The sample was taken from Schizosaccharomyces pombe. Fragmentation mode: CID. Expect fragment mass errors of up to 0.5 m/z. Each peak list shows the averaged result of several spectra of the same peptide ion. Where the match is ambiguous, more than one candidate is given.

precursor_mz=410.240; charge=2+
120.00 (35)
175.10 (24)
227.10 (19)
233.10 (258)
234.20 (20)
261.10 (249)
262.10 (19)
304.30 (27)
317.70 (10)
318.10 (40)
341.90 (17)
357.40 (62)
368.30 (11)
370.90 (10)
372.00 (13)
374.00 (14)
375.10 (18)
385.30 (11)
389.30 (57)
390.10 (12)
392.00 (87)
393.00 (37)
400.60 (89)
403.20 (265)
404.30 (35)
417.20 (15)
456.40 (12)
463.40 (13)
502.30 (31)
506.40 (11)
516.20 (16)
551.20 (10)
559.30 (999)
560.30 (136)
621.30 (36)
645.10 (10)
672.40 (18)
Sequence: FLGVVER (near certain)
Theoretical neutral mass: 818.4650 Da
Backbone bonds with an ion: 5 of 6
Protein match: Uncharacterized protein C1565.05 (SPAC1565.05, Q9P3A9)
Organism: Schizosaccharomyces pombe
Annotation: y1 175.10; a2 233.10; b2 261.10; y2 304.30; b3 318.10; a4 389.30; y3 403.20; y3+i 404.30; y4 502.30; y5 559.30; y5+i 560.30